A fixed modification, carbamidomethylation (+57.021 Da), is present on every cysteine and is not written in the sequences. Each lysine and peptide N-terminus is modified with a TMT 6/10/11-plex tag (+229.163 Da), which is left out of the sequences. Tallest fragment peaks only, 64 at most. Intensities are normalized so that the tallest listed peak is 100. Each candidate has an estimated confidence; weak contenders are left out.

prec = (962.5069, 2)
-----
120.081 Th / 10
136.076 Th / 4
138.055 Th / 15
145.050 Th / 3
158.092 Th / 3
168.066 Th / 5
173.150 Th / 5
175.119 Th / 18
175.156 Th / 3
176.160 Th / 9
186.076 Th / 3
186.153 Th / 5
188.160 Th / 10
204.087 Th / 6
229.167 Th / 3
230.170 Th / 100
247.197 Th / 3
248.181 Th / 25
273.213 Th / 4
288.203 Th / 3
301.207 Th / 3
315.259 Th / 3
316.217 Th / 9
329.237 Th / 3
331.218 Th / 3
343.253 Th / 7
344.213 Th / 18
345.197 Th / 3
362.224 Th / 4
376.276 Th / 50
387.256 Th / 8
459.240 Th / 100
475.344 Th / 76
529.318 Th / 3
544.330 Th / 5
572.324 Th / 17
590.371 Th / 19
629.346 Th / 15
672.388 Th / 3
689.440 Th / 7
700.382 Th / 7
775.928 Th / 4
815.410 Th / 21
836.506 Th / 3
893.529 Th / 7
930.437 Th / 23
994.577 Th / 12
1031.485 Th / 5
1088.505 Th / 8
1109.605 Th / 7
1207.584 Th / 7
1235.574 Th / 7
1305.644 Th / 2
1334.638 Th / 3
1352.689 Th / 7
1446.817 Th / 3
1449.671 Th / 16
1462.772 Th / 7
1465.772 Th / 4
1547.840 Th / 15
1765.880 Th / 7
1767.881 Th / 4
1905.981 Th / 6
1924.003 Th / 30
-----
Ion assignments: imm Y (136.076) | tag ion (230.170) | a1 (316.217) | b1 (344.213) | y1 (376.276) | y2 (475.344) | a3 (544.330) | b3 (572.324) | a4 (672.388) | b4 (700.382) | b5 (815.410) | b6 (930.437) | y7 (994.577) | y8 (1109.605) | y10 (1352.689) | b11 (1449.671) | parent (1924.003)
Best candidate: NVEQDDDGIYAVK (tentative, 50%); alternatively NVEQDDDGIYVAK (speculative, 25%)
The order of two neighbouring residues is in doubt.

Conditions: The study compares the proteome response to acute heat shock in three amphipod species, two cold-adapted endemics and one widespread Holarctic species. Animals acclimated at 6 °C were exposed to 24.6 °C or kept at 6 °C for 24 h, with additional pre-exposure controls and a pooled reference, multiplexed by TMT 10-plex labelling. Enzyme used for proteolysis: trypsin. MS/MS acquired on Q Exactive. Where isotope peaks gave a fragment's charge, it was converted to its singly charged m/z.